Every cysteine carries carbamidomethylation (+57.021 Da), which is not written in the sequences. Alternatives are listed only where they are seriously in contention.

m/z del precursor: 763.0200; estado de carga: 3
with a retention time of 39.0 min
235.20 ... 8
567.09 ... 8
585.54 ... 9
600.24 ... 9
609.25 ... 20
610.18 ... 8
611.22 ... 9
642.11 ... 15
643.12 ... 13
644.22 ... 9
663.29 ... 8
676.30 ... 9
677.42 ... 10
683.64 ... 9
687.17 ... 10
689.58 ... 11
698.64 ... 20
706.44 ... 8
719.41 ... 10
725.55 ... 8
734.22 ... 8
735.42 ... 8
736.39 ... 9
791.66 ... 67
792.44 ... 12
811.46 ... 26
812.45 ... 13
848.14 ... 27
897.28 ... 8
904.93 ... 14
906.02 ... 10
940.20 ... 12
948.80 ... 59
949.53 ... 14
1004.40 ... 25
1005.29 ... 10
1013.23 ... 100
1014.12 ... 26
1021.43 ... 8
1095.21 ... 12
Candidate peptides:
  VYESNLADLNKTQGDDDAYR | fairly high, 90%
Chemical formula: C96H147N27O38
Share of listed intensity explained: 56%
Measured neutral mass: 2286.038 Da
Order taken from the database: V1-Y2, A7-D8, N10-Q13, G14-D17, A18-R20
What each peak is: a2 at 235.20, y11^2+ at 642.11, y12^2+ at 698.64, b6 at 706.44, y6-H2O at 736.39, y14^2+ at 791.66, y7 at 811.46, y7 isotope at 812.45, y15^2+ at 848.14, y16^2+ at 904.93, b17^2+ at 940.20, y17^2+ at 948.80, y18^2+ at 1013.23

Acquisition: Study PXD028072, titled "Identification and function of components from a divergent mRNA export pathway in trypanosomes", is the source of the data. The material is from Trypanosoma cruzi Dm28c. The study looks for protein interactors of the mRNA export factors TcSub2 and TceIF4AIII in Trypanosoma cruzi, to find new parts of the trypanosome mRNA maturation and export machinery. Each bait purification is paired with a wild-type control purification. Protein digestion was performed with trypsin. The instrument used was LTQ Orbitrap XL ETD. Expect fragment mass errors of up to 0.5 m/z.